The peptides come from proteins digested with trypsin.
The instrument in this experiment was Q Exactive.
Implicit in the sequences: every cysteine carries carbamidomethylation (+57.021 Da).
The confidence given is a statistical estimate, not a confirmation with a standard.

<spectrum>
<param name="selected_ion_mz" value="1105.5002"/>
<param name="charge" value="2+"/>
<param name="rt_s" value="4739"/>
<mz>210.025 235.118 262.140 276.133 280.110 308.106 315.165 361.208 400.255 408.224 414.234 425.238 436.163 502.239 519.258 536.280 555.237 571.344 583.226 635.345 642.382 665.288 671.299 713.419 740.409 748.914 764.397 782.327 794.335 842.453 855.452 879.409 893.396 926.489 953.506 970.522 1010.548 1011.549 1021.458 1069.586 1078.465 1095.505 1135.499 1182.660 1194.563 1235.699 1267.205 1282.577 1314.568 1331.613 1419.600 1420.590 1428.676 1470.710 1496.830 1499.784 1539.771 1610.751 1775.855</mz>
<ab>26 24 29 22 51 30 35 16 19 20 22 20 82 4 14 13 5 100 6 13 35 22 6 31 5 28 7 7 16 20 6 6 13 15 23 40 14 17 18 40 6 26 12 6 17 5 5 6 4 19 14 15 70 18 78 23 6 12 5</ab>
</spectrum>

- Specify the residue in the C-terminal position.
  Lysine, written K.

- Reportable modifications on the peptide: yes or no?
  No modification to report.

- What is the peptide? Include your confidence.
  CFQFQAPHVESDEVQNFK
Est. probability: 0.99

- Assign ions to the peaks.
  408.224: y3; 536.280: y4; 635.345: y5; 764.397: y6; 879.409: y7; 1095.505: y9; 1194.563: y10; 1331.613: y11; 1428.676: y12; 308.106: b2; 436.163: b3; 583.226: b4; 782.327: b6; 519.258: y4-17; 1078.465: y9-17; 1610.751: y14-17; 1314.568: b11-17; 893.396: b15-17^2; 280.110: a2; 555.237: a4; 665.288: int PHVESD

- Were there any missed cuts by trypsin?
  It has none.